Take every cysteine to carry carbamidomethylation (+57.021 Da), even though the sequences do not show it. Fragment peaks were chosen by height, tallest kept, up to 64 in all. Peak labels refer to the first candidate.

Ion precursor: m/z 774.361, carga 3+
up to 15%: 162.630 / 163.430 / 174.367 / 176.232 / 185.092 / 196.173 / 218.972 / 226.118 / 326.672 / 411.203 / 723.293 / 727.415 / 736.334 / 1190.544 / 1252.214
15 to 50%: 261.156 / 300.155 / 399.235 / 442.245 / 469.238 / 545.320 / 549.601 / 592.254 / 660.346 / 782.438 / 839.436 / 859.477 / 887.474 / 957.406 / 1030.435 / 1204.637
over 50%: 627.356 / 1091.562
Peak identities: 261.156 -> y2, 545.320 -> b4, 592.254 -> y5, 660.346 -> b5, 723.293 -> y6, 859.477 -> a7, 887.474 -> b7, 957.406 -> y8, 1091.562 -> b9, 1204.637 -> b10
Sequences that fit:
* RFIQDNIFGICPHMTDDNK | high, 90%
Calculated monoisotopic mass: 2320.0729 Da
Explained intensity: 40%
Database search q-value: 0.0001
Protein match: Protein disulfide-isomerase (PDIA3, A0A671XUZ4)
Position in protein: 227-245
Taxon: Sparus aurata
Measured neutral mass: 2320.061 Da

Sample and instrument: The biological source of the sample is Sparus aurata. The sample: material: liver; trial: overcrowding; time: 54 days. Digested with trypsin. MS instrument: Q Exactive.